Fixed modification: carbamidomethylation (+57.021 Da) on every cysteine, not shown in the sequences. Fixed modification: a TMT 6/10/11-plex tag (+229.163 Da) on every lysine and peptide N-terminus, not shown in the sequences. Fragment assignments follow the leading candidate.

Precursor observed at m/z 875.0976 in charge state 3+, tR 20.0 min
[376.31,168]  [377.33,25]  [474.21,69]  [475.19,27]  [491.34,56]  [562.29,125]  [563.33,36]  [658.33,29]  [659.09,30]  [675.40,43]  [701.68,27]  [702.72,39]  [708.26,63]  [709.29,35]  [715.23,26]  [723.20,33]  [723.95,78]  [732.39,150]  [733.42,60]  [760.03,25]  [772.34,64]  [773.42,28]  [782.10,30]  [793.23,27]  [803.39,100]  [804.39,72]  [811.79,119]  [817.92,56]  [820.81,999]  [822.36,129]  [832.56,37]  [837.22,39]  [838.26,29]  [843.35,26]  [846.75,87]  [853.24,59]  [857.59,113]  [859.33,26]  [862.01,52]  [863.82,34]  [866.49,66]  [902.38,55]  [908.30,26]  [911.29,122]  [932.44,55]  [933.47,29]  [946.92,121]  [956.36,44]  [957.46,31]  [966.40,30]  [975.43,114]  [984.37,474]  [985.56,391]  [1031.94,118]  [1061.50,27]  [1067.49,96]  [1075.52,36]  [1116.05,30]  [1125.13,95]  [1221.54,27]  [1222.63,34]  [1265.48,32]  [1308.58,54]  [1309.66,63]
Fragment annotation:
820.81 y13^2
984.37 b6
376.31 y1
732.39 y5
562.29 y3
911.29 b13^2
811.79 y13-NH3^2 or y13-H2O^2
1031.94 y16^2 or b16^2
975.43 b15^2
803.39 y6 or b5-H2O
1067.49 b17^2
846.75 b12^2
708.26 b4
733.42 y5+i
491.34 y2
932.44 y7
1308.58 y10
675.40 y4
563.33 y3+i
1075.52 y17^2
709.29 b4+i
933.47 y7+i
1221.54 y9
1061.50 y8
377.33 y1+i
Candidate peptides:
* EDSFLYPPHSCEEAGLADK (firm, 99%)
PTMs: only the fixed ones; Elemental formula: C110[13C]8H177N25[15N]2O38S; Backbone bonds with an ion: 13 of 18; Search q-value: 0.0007; Protein: Multiple PDZ domain protein (MPDZ, O75970); Protein positions: 800-818; Organism: Homo sapiens; Order not fixed by the main ion series: E1-D2, S3-F4, L5-Y6, P7-H9

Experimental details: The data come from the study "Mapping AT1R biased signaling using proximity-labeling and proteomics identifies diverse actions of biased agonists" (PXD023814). Sampled organism(s): Homo sapiens. Doxycycline-induced AT1R-APEX cells, biotin-phenol/H2O2 labeling, TCA precipitation, streptavidin enrichment, LysC/trypsin on-bead digestion, SL-TMT labeling and pooling, Sep-Pak C18; Orbitrap Fusion / Fusion Lumos LC-MS/MS. Recorded for this sample: material: cells (streptavidin-enriched proximity-labeled proteins); genotype: doxycycline-inducible AT1R-APEX overexpression; extract: biotin-streptavidin enrichment; method: TMT multiplexed labeling, Orbitrap. Enzyme used for proteolysis: trypsin. Which fragmentation method? CID. Fragment tolerance: 0.5 m/z.